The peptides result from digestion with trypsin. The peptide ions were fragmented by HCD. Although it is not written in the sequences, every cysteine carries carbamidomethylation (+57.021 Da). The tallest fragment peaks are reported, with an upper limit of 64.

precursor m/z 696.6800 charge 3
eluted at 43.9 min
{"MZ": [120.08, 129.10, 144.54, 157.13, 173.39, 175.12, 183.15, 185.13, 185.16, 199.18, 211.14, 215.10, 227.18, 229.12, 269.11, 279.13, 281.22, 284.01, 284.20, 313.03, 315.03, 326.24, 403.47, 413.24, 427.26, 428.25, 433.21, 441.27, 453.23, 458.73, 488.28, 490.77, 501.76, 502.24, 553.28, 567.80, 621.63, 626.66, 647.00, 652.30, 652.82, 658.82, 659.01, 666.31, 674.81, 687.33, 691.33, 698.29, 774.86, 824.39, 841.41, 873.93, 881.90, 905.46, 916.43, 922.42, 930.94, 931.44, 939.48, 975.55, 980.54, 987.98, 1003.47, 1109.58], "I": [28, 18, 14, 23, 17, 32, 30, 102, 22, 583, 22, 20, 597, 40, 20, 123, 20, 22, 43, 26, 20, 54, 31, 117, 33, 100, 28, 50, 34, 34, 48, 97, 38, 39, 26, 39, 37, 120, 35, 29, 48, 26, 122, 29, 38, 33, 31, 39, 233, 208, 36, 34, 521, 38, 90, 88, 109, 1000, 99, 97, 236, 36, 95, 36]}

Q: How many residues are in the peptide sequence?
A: 18 residues in total.

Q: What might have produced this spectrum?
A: LLVDVDESTLSPEEQ[+0.9840]KER
Confidence: 0.99

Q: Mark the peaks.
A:
mz,ion
175.12,y1
199.18,a2
215.10,internal VD
227.18,b2
326.24,b3
427.26,internal LVDV
441.27,b4
458.73,y7++
502.24,y8++
652.82,y11++
774.86,y13++
824.39,y14++
881.90,y15++
916.43,y7
922.42,y16-H2O++
931.44,y16++
987.98,y17++
1003.47,y8

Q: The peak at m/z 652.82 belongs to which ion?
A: m/z 652.82 corresponds to y11++, i.e. the last 11 residues (STLSPEEQKER), charge 2+.

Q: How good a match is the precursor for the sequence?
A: Taking 696.6829 as the calculated m/z, the error equals -4.2 ppm.